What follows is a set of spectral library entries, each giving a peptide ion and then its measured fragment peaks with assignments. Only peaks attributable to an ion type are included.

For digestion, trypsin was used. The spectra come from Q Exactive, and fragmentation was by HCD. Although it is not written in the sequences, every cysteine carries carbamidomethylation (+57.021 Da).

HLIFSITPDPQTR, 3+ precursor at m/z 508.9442
110.071=0.15 (immonium H)
120.081=0.07 (immonium F)
173.128=0.01 (internal SI-CO)
175.119=0.08 (y1+)
185.092=0.08 (internal PD-CO)
199.181=0.01 (internal LI-CO)
201.123=0.01 (internal SI)
213.086=0.12 (internal PD)
215.138=0.02 (internal IT)
223.154=0.11 (a2+)
226.119=0.03 (internal PQ)
227.176=0.02 (internal LI)
251.149=0.26 (b2+)
259.143=0.01 (y2-NH3+)
276.166=0.02 (y2+)
302.171=0.01 (internal SIT)
346.223=0.09 (b3-H2O+)
357.182=0.10 (y6++)
364.233=0.11 (b3+)
387.199=0.01 (y3-NH3+)
404.227=0.02 (y3+)
406.737=0.03 (b7++)
407.706=0.01 (y7++)
484.250=0.05 (y4-NH3+)
501.277=1.00 (y4+)
511.306=0.06 (b4+)
570.339=0.02 (a5+)
580.323=0.15 (b5-H2O+)
598.335=0.13 (b5+)
616.307=0.06 (y5+)
683.421=0.02 (a6+)
693.405=0.08 (b6-H2O+)
711.417=0.05 (b6+)
713.355=0.23 (y6+)
814.401=0.02 (y7+)
How sure: very strong

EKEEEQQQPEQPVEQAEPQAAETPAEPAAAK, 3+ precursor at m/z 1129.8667
129.102=0.07 (y1-H2O+)
169.133=0.13 (internal PV-CO)
197.128=0.07 (internal PV)
201.087=0.07 (internal AE)
226.119=0.38 (internal QP)
227.102=0.11 (internal PE)
240.097=0.10 (internal EQ-H2O)
240.134=0.12 (b2-H2O+)
258.108=0.11 (internal EQ)
297.156=0.20 (internal PQA)
298.140=0.06 (internal AEP)
311.171=0.08 (internal PAAA)
326.170=0.13 (internal PVE)
329.145=0.14 (internal EQA)
337.151=0.08 (internal QPE-H2O)
355.160=0.39 (internal QPE)
368.193=0.10 (internal PQAA)
454.228=0.18 (internal EQPV)
457.276=0.80 (y5+)
497.237=0.14 (internal PQAAE)
525.266=0.11 (internal PVEQA)
551.278=0.09 (internal PEQPV)
586.321=0.07 (y6+)
598.281=0.12 (internal PQAAET)
654.313=0.23 (internal PVEQAE)
667.838=0.10 (y14-NH3++)
676.344=0.57 (y14++)
680.322=0.11 (internal PEQPVE)
754.411=0.81 (y8+)
773.330=0.10 (b6+)
790.365=0.06 (b13++)
855.459=0.31 (y9+)
883.376=0.06 (b7-H2O+)
884.370=0.08 (b7-NH3+)
901.388=0.11 (b7+)
984.498=0.25 (y10+)
1011.436=0.23 (b8-H2O+)
1029.444=0.47 (b8+)
1055.534=0.32 (y11+)
1126.576=0.34 (y12+)
1180.077=0.08 (y23++)
1255.537=0.11 (b10+)
1351.682=1.00 (y14+)
1365.585=0.08 (b11-H2O+)
1366.576=0.09 (b11-NH3+)
1383.615=0.20 (b11+)
1480.704=0.11 (y15+)
1551.753=0.08 (y16+)
How sure: very strong